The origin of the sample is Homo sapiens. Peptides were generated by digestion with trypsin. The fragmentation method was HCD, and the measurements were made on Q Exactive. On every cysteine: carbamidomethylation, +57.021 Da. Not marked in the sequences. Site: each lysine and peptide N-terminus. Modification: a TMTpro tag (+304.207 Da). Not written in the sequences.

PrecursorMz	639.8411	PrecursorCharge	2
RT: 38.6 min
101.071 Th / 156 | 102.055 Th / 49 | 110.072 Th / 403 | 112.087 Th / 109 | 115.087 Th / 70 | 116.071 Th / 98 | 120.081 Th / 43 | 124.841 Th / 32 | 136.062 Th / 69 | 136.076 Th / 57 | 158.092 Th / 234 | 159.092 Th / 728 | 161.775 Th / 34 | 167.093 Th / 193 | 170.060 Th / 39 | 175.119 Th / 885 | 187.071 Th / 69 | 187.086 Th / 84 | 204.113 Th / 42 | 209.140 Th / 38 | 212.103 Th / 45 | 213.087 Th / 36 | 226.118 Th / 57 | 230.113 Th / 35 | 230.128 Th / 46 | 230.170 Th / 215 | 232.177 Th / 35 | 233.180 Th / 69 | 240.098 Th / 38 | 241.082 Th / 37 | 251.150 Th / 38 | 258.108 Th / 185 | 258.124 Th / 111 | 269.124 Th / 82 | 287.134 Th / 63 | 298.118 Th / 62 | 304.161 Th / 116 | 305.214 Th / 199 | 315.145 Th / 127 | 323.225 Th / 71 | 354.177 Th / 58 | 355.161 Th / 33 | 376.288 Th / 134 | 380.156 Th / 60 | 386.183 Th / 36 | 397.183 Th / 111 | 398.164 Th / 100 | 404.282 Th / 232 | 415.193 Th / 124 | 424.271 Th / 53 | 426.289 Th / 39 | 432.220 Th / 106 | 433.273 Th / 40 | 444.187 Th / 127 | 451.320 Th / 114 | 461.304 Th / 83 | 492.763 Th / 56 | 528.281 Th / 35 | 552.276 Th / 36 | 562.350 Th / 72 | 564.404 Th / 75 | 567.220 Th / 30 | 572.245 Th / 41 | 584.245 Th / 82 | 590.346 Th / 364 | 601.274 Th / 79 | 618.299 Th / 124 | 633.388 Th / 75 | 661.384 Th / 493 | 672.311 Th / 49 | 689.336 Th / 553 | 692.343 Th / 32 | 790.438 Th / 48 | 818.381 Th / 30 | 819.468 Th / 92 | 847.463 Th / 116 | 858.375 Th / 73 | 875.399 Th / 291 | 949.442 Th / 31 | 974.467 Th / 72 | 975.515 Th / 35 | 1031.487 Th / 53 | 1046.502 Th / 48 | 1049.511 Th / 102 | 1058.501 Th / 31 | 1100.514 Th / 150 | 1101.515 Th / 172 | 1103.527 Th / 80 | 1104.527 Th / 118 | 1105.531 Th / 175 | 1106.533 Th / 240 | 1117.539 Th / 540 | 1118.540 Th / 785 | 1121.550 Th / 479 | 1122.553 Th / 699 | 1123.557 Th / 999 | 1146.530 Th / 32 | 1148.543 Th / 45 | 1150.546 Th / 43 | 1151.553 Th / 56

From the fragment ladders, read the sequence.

The 2+ precursor ion, m/z 639.8411, has neutral mass 1277.668 Da.

The y ladder begins at 19.018 (water plus a proton) and is read from the C-terminus:
y1 175.119: +156.101 = R
y2 304.161: +129.042 = E
y3 432.220: +128.059 = Q
y4 618.299: +186.079 = W
y5 689.336: +71.037 = A
y6 818.381: +129.045 = E
y7 875.399: +57.018 = G
Final y -> MH+: 403.28 = V with the terminal +304.21

b-ion series, N-terminus onward, starting at 1.007 (a proton):
b1 404.282: +403.275 = V with the terminal +304.21
b2 461.304: +57.022 = G
b3 590.346: +129.042 = E
b4 661.384: +71.038 = A
b5 847.463: +186.079 = W
b6 975.515: +128.052 = Q
Subtract the last b ion from the whole peptide (MH+, less water): 285.15 = a mass that would fit E + R, or V + W

VGEAWQER matches; calculated mass 1277.669 Da.

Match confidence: firm
Ion assignments: 101.071 Q immonium | 102.055 E immonium | 112.087 R-NH3 immonium | 158.092 y1-NH3 | 159.092 W immonium | 175.119 y1 | 240.098 internal GEA-H2O | 258.108 internal GEA | 287.134 y2-NH3 | 304.161 y2 | 305.214 tag ion | 376.288 a1 | 386.183 internal AWQ | 404.282 b1 | 415.193 y3-NH3 | 432.220 y3 | 444.187 internal WQE | 461.304 b2 | 562.350 a3 | 590.346 b3 | 601.274 y4-NH3 | 618.299 y4 | 633.388 a4 | 661.384 b4 | 672.311 y5-NH3 | 689.336 y5 | 818.381 y6 | 819.468 a5 | 847.463 b5 | 858.375 y7-NH3 | 875.399 y7 | 975.515 b6